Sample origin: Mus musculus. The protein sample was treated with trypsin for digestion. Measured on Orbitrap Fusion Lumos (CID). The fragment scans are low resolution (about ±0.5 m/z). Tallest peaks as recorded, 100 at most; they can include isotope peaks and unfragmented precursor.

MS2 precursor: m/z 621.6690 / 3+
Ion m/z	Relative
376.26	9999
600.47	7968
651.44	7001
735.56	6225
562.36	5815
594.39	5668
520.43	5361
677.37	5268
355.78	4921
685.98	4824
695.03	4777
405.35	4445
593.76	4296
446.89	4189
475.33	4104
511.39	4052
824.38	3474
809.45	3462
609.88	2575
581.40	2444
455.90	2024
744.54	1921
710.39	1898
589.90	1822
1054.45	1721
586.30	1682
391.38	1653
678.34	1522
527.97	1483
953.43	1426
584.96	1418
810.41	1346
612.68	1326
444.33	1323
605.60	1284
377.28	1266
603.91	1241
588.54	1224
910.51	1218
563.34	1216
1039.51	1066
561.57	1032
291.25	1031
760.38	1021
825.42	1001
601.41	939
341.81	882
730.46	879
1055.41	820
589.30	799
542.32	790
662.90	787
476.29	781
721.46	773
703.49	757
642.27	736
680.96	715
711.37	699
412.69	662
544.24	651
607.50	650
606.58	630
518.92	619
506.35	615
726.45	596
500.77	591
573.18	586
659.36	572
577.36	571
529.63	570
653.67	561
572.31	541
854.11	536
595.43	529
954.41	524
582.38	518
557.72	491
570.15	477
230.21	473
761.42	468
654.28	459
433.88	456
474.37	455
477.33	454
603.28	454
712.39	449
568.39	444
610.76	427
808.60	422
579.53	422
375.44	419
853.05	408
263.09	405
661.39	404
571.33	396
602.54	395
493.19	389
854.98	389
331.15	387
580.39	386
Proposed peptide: [TMT6plex]-TIHEVTEM[Oxidation]DSVK[TMT6plex] 99%
Modified residues: a TMT 6/10/11-plex tag on the N-terminus, oxidation on M8 and a TMT 6/10/11-plex tag on K12
Theoretical neutral mass: 1861.9861 Da
Mass error: -0.5 ppm
Bonds covered: 11 of 11
Source protein: Epiplakin (Eppk1, Q8R0W0)
Taxon: Mus musculus
Observed mass: 1861.985 Da
Residues whose order the peaks leave open: none
Annotation: {"376.26": "y1", "475.33": "y2", "562.36": "y3", "677.37": "y4", "824.38": "y5", "953.43": "y6", "1054.45": "y7", "527.97": "y7++", "577.36": "y8++", "331.15": "b1", "444.33": "b2", "581.40": "b3", "291.25": "b3++", "710.39": "b4", "355.78": "b4++", "809.45": "b5", "405.35": "b5++", "910.51": "b6", "455.90": "b6++", "1039.51": "b7", "520.43": "b7++", "593.76": "b8++", "651.44": "b9++", "695.03": "b10++", "744.54": "b11++", "659.36": "y4-H2O", "446.89": "b6-H2O++", "584.96": "b8-H2O++", "685.98": "b10-H2O++", "735.56": "b11-H2O++", "377.28": "y1 iso1", "476.29": "y2 iso1", "582.38": "b3 iso1", "678.34": "y4 iso1", "711.37": "b4 iso1", "810.41": "b5 iso1", "825.42": "y5 iso1", "954.41": "y6 iso1", "1055.41": "y7 iso1"}